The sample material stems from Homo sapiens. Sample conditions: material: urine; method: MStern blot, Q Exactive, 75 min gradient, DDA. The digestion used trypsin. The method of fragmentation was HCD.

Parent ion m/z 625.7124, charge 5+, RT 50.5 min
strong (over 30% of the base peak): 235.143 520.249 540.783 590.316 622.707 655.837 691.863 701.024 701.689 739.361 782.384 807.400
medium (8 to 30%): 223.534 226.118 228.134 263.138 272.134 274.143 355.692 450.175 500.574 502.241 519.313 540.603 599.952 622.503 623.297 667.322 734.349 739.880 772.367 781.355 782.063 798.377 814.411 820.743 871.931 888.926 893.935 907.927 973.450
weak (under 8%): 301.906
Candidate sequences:
- RDFTFNKDGFRDFPAMVQELHQGGRR 0.90
Modified residues: none | Precursor mass error: +1.5 ppm | Backbone bonds with an ion: 12 of 25 | Protein: Lysosomal alpha-glucosidase (GAA, P10253) | Position in protein: 412-437 | Measured neutral mass: 3123.526 Da | Order taken from the database: R1-D2, F3-T4, G9-D12, P14-A15, Q18-L20, H21-R26
Fragment matches:
* 228.134 = internal-VQ
* 272.134 = b(2)
* 355.692 = y(6)++
* 500.574 = b(12)+++
* 502.241 = b(4)-H2O
* 520.249 = b(4)
* 540.783 = y(9)++
* 590.316 = y(10)++
* 655.837 = y(11)++
* 667.322 = b(5)
* 701.024 = y(18)+++
* 739.361 = y(19)+++
* 739.880 = y(13)++
* 781.355 = b(6)
* 782.063 = y(20)+++
* 907.927 = b(15)++
* 973.450 = b(16)++